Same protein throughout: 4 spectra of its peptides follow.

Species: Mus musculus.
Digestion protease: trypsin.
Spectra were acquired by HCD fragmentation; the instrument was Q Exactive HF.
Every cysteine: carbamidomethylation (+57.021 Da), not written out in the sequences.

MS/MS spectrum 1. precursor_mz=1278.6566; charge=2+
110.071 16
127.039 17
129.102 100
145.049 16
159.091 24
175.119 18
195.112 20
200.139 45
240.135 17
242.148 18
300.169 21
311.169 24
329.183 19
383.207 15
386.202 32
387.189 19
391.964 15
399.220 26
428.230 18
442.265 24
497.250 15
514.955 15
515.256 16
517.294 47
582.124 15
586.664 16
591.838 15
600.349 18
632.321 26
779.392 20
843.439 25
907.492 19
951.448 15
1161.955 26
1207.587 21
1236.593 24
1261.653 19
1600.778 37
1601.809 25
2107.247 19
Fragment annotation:
517.294  y4
632.321  y5 +D
779.392  y6 +F
907.492  y7 +K
1236.593  y10 +EAE
1600.778  y13 +HNL
200.139  b2 +AK
329.183  b3 +E
442.265  b4 +L
843.439  b7 +WQS
129.102  y1-H2O
386.202  y3-H2O
387.189  y3-NH3
311.169  b3-H2O
242.148  int. LQ
300.169  int. LW
428.230  int. LWQ
110.071  imm. H
159.091  imm. W
Possible identities:
1. AKELWQSIHNLEAEKFDLQEK, high, 99%

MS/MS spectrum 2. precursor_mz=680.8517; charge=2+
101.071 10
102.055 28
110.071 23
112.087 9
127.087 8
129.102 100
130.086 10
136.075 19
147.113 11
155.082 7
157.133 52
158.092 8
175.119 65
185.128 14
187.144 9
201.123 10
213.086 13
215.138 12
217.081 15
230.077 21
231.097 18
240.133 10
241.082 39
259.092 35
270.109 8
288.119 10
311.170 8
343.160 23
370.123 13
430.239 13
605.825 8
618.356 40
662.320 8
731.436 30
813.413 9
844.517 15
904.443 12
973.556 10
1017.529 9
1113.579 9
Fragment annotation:
175.119  y1 +R
618.356  y5
731.436  y6 +I
844.517  y7 +L
973.556  y8 +E
259.092  b2 +EE
158.092  y1-NH3
241.082  b2-H2O
370.123  b3-H2O
102.055  a1
231.097  a2
112.087  imm. R-NH3
Possible identities:
1. EEEELISLKDR, high, 99%

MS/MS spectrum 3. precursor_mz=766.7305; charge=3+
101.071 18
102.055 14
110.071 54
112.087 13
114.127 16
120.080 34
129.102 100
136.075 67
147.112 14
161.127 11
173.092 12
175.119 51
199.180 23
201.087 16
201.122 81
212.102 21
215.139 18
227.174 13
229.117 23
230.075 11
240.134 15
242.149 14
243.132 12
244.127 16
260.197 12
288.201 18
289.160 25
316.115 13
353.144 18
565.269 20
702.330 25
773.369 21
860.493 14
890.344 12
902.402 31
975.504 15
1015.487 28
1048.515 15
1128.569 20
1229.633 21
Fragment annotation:
175.119  y1 +R
289.160  y2 +N
565.269  y4 +FE
702.330  y5 +H
773.369  y6 +A
902.402  y7 +E
1015.487  y8 +I
1128.569  y9 +L
1229.633  y10 +T
229.117  b2 +VE
201.122  a2
173.092  int. EA-CO
199.180  int. LI-CO
201.087  int. EA
215.139  int. TL
227.174  int. LI
242.149  int. LQ
243.132  int. EL
244.127  int. KD
101.071  imm. Q
102.055  imm. E
110.071  imm. H
112.087  imm. R-NH3
120.080  imm. F
Possible identities:
1. VEKDLNELQTLIEAHFENR, high, 99%

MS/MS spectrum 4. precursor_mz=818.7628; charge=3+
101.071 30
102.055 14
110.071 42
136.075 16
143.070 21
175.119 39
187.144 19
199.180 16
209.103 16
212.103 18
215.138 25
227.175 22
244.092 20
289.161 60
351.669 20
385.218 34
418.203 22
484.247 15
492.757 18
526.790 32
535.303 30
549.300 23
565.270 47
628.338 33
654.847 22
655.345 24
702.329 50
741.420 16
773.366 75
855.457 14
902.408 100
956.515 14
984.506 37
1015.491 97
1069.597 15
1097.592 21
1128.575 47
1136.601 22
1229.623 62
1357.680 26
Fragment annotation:
175.119  y1 +R
289.161  y2 +N
418.203  y3 +E
565.270  y4 +F
702.329  y5 +H
351.669  y5(2+)
773.366  y6 +A
902.408  y7 +E
1015.491  y8 +I
1128.575  y9 +L
1229.623  y10 +T
1357.680  y11 +Q
385.218  b3 +RVE
628.338  b5 +KD
741.420  b6 +L
855.457  b7 +N
984.506  b8 +E
492.757  b8(2+)
1097.592  b9 +L
549.300  b9(2+)
484.247  b8-NH3(2+)
654.847  b11-H2O(2+)
655.345  b11-NH3(2+)
956.515  a8
1069.597  a9
187.144  int. TL-CO
199.180  int. LI-CO
209.103  int. AH
215.138  int. TL
227.175  int. LI
244.092  int. NE
101.071  imm. Q
102.055  imm. E
110.071  imm. H
Possible identities:
1. RVEKDLNELQTLIEAHFENR, high, 99%

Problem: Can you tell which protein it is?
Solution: Troponin T, cardiac muscle (Tnnt2, P50752).

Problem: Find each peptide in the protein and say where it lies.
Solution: RVEKDLNELQTLIEAHFENR (107-126), VEKDLNELQTLIEAHFENR (108-126), EEEELISLKDR (129-139), AKELWQSIHNLEAEKFDLQEK (246-266).

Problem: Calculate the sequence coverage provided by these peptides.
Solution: 52 of its 301 residues (17%).